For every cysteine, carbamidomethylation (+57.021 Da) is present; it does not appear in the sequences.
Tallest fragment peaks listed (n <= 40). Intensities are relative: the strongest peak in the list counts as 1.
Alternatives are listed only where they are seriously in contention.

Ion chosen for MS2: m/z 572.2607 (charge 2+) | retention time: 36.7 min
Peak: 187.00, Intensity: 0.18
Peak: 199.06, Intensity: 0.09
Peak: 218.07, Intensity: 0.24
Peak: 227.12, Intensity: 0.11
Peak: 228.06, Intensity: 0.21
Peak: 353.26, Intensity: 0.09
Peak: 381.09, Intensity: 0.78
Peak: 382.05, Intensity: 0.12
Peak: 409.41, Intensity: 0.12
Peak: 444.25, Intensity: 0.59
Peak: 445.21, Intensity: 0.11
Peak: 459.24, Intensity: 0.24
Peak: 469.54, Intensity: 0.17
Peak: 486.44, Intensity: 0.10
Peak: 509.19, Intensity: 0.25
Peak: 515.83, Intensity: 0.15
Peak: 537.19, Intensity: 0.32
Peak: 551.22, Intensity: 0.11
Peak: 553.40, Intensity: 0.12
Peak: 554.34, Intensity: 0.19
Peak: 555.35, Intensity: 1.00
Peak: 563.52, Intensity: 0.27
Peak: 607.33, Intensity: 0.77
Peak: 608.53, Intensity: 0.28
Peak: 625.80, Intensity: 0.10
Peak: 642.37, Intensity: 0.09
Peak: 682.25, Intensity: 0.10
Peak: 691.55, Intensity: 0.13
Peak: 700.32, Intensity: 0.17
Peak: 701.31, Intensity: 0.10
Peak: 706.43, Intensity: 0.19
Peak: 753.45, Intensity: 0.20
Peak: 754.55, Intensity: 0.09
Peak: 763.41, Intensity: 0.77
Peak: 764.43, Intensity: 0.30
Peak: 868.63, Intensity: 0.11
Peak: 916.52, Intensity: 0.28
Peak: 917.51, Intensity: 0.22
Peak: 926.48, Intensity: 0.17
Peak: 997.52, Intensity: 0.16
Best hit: CGYGVYPAEK
How sure: very high
Mods: only the fixed ones
Elemental formula: C51H74N12O16S
Calculated monoisotopic mass: 1142.5066 Da
Mass error: +0.2 ppm
Bonds covered: 6 of 9
Source protein: Nebulin-related-anchoring protein (Nrap, Q80XB4)
Location: 9-18
Observed mass: 1142.507 Da
Peak labels:
381.09: b3
607.33: y5
763.41: y7
444.25: y4
537.19: b5
764.43: y7+i
563.52: p-H2O²⁺
509.19: a5
218.07: b2
706.43: y6
700.32: b6
926.48: y8
997.52: b9
382.05: b3+i
445.21: y4+i
682.25: b6-H2O
701.31: b6+i

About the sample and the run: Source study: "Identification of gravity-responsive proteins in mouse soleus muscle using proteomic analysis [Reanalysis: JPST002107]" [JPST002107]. The sample was prepared from Mus musculus. The protease here was trypsin. Fragmentation was carried out by CID, with LTQ Orbitrap Elite as the instrument. The fragment scans are low resolution (about ±0.5 m/z).